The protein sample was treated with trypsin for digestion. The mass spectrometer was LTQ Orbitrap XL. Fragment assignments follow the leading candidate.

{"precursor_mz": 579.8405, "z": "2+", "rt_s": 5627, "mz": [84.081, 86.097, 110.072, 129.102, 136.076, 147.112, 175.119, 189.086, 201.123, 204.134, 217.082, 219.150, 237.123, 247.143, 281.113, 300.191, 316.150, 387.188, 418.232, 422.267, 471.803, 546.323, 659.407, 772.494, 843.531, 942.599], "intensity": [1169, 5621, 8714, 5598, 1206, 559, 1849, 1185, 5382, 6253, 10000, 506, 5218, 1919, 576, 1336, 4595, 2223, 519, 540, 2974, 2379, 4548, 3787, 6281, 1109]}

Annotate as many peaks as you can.
m/z 147.112: y1 +K
m/z 204.134: y2 +G
m/z 418.232: y4 +VD
m/z 546.323: y5 +K
m/z 659.407: y6 +L
m/z 772.494: y7 +L
m/z 843.531: y8 +A
m/z 422.267: y8++
m/z 942.599: y9 +V
m/z 471.803: y9++
m/z 217.082: b2 +TD
m/z 316.150: b3 +V
m/z 387.188: b4 +A
m/z 129.102: y1-H2O
m/z 189.086: a2
m/z 84.081: imm K-NH3
m/z 86.097: imm L/I

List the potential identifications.
TDVALLKVDGK
Est. probability: 99%

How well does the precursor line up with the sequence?
+0.7 ppm, based on a calculated m/z of 579.8401.